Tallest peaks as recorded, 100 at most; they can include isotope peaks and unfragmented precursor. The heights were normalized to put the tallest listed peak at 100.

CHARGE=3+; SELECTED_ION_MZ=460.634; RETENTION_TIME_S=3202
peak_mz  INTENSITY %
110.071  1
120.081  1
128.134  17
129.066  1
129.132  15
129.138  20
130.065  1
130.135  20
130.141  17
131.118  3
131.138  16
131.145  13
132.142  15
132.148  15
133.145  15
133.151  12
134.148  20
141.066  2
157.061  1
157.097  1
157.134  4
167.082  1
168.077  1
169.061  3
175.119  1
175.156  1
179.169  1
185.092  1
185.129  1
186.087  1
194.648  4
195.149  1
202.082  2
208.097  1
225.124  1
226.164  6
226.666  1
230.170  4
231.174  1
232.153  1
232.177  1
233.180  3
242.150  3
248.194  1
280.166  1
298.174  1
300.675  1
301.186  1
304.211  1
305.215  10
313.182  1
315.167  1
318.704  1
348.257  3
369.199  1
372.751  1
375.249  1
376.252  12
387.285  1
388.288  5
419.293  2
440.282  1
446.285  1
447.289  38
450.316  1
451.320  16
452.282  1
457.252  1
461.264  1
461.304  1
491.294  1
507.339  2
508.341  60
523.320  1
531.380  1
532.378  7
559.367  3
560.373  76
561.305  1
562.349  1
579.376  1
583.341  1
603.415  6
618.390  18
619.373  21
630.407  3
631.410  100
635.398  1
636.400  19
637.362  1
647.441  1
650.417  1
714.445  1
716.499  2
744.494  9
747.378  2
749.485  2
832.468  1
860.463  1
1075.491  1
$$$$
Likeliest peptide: [+304.2071]-AALAIQGK[+304.2071]
Chance of being right: 99%
Lower-ranked matches: none found
PTMs: a TMTpro tag on the N-terminus and a TMTpro tag on K8 | Formula: C50[13C]14H112N12[15N]4O16 | Intensity explained: 90% | Protein match: Purkinje cell protein 4-like 1 (Pcp4l1, A0A8I6AUS6) | Organism: Rattus norvegicus | Residues whose order the peaks leave open: none
Identified fragments: b4 (631.41) | b3 (560.37) | y2 (508.34) | b2 (447.29) | y3-NH3 (619.37) | reporter ion (130.14) | reporter ion (134.15) | reporter ion (129.14) | y3 (636.40) | y3-H2O (618.39) | reporter ion (130.14) | reporter ion (128.13) | y1 (451.32) | reporter ion (131.14) | reporter ion (129.13) | reporter ion (132.14) | reporter ion (133.15) | reporter ion (132.15) | reporter ion (131.15) | b1 (376.25) | reporter ion (133.15) | whole tag (305.22) | b5 (744.49) | a3 (532.38) | y1++ (226.16) | a4 (603.42) | int AL-CO (157.13) | a1 (348.26) | int IQ (242.15) | a5 (716.50) | a2 (419.29) | y4 (749.49) | int AL (185.13) | int QG (186.09) | y3++ (318.70) | y1++ 13C (226.67) | y4++ (375.25)

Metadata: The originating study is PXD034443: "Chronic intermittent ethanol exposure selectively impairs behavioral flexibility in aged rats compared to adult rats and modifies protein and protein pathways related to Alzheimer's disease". The material is from Rattus norvegicus. Sample conditions: material: hippocampus; time: aged (70 weeks old at start); tmt mix: ethanol gavage and water gavage rats; fraction: 15. The peptides come from proteins digested with trypsin. Acquisition was done on Q Exactive HF.